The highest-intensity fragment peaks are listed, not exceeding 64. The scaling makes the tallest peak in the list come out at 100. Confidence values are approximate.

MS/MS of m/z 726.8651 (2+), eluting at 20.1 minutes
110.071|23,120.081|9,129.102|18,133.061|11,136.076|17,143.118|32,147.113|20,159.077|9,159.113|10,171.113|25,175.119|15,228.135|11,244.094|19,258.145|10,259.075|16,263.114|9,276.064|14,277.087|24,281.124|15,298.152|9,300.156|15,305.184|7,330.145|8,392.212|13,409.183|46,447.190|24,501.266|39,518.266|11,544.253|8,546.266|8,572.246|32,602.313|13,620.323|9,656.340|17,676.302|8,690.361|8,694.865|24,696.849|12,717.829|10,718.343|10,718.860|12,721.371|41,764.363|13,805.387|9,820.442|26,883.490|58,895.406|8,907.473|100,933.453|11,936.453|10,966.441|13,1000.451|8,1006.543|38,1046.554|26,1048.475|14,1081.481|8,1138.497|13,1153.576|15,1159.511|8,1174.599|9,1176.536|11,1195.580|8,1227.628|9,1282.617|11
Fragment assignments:
y1 +K 147.113
y3 +SA 305.184
y4 +S 392.212
y6 +EV 620.323
y7 +T 721.371
y8 +V 820.442
y9 +S 907.473
y10 +V 1006.543
y11 +M[Oxidation] 1153.576
y12 +E 1282.617
b2 +AV 171.113
b3 +E 300.156
b4 +M[Oxidation] 447.190
b5 +V 546.266
y1-H2O 129.102
y6-H2O 602.313
a2 143.118
a5 518.266
precursor-CH4SO++ 694.865
Ranked matches:
1) AVEM[Oxidation]VSVTEVSSAK (99%)
Modifications: oxidation on M4
Formula: C60H105N15O24S
Precursor mass error: -1.5 ppm
Explained intensity: 41%
Bonds covered: 10 of 13
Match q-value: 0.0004
Protein: 2',3'-cyclic-nucleotide 3'-phosphodiesterase (cnp, A0A8D3A4N8)
Precursor neutral mass: 1451.716 Da
Order not fixed by the main ion series: A1-V2, E9-V10, S12-A13

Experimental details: Sample: Scophthalmus maximus. Conditions of this sample: material: liver lipid droplets; time: 48 hours post-injection; treatment: PBS injection (control). Digestion: trypsin. MS/MS on Q Exactive HF, fragmentation by HCD.